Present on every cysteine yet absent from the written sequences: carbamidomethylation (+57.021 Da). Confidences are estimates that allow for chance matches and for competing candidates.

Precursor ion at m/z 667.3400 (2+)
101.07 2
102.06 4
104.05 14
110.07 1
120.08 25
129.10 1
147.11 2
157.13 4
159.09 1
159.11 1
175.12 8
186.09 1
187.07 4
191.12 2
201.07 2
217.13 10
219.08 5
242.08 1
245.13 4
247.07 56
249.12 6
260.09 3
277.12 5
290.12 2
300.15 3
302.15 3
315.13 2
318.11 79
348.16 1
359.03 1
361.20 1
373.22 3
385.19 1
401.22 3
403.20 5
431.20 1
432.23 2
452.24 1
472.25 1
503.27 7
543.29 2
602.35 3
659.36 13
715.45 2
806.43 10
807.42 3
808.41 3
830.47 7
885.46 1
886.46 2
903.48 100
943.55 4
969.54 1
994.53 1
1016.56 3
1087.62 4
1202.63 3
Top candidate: MDALPFGVAAWR
Certainty: 99%
Alternative assignments: -
Modifications: none
Monoisotopic mass: 1332.6649 Da
Share of listed intensity explained: 85%
Bonds covered: 11 of 11
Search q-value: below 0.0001
Ion assignments:
- 104.05: M immonium
- 120.08: F immonium
- 159.09: W immonium
- 175.12: y1
- 187.07: internal DA
- 217.13: internal PF-CO
- 219.08: a2
- 245.13: internal PF
- 247.07: b2
- 290.12: a3
- 300.15: internal DAL
- 302.15: internal PFG
- 318.11: b3
- 361.20: y2
- 401.22: internal PFGV
- 403.20: a4
- 431.20: b4
- 432.23: y3
- 452.24: y8++
- 503.27: y4
- 543.29: internal PFGVAA
- 602.35: y5
- 659.36: y6
- 806.43: y7
- 886.46: y8-NH3
- 903.48: y8
- 1016.56: y9
- 1087.62: y10
- 1202.63: y11

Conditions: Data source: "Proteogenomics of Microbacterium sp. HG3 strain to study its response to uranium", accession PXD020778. Sample species: Microbacterium sp. Sample conditions: strain: HG3. The digestion used trypsin. Instrument: Q Exactive HF.